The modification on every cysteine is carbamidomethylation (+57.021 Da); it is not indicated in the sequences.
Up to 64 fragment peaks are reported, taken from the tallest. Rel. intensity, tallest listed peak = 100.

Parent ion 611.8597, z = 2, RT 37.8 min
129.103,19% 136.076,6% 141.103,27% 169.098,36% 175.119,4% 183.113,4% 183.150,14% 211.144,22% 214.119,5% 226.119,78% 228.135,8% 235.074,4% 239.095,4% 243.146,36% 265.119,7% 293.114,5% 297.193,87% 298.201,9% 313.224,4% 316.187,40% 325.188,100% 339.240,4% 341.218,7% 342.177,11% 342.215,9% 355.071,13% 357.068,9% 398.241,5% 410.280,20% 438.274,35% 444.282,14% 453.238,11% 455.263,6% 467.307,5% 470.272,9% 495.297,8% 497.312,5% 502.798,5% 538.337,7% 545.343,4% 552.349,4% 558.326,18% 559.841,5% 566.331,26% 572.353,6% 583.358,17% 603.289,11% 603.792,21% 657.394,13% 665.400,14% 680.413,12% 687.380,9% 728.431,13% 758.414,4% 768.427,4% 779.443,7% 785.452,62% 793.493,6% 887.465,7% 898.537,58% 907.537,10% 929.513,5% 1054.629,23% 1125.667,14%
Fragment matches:
m/z 141.103: a2
m/z 169.098: b2
m/z 183.150: internal PL-CO
m/z 211.144: internal PL
m/z 214.119: internal VN
m/z 226.119: b3
m/z 228.135: internal AGV
m/z 243.146: internal NK
m/z 297.193: a4
m/z 316.187: y3
m/z 325.188: b4
m/z 339.240: internal KPL
m/z 341.218: internal AGVL
m/z 342.177: internal GAVN
m/z 342.215: internal VNK
m/z 410.280: a5
m/z 438.274: b5
m/z 444.282: y4
m/z 495.297: b6
m/z 502.798: b11 2+
m/z 538.337: a7
m/z 558.326: y5
m/z 566.331: b7
m/z 657.394: y6
m/z 665.400: b8
m/z 728.431: y7
m/z 768.427: y8-NH3
m/z 779.443: b9
m/z 785.452: y8
m/z 898.537: y9
m/z 907.537: b10
m/z 1054.629: y11
m/z 1125.667: y12
Candidate: PAGVLGAVNKPLS
Match probability: 99%
Modified residues: none | Molecular formula: C55H95N15O16 | Calculated mass: 1221.7081 Da | Matched intensity: 77% | Measured neutral mass: 1221.705 Da

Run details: Organism of origin: Homo sapiens. Fragmentation: HCD.